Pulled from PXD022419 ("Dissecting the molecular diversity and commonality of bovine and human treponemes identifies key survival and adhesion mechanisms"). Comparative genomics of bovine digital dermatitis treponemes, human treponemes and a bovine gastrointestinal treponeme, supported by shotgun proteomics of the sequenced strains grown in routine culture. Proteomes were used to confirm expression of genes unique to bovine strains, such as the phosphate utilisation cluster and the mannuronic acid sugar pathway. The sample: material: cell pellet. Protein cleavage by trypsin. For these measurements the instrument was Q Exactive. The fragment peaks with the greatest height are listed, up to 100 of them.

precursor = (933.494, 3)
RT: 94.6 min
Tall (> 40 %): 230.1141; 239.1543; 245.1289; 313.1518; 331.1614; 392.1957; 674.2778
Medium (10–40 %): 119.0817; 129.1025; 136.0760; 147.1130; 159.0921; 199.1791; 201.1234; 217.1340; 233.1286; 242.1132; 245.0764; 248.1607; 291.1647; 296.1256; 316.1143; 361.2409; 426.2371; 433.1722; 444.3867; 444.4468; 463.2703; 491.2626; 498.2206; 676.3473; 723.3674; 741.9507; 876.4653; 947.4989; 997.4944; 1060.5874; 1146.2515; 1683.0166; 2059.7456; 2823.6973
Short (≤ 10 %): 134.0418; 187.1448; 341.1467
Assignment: TQTLPFFVPYGDTGTLLASIDEAITK
Probability: 90%
Molecular formula: C129H200N28O41
Matched intensity: 55%
Bond coverage: 9 of 25
Source protein: Pyrrolo-quinoline quinone repeat domain-containing protein (HMPREF9195_00865, A0AA87TFB3)
Neutral mass: 2797.460 Da
Assigned peaks:
147.11,y1+
248.16,y2+
361.24,y3+
676.35,y6+
876.47,y8+
947.50,y9+
1060.59,y10+
230.11,b2+
331.16,b3+
129.10,y1-H2O+
313.15,b3-H2O+
426.24,b4-H2O+
316.11,internal DEA
392.20,internal PFF
433.17,internal PYGD
491.26,internal PFFV
136.08,imm(Y)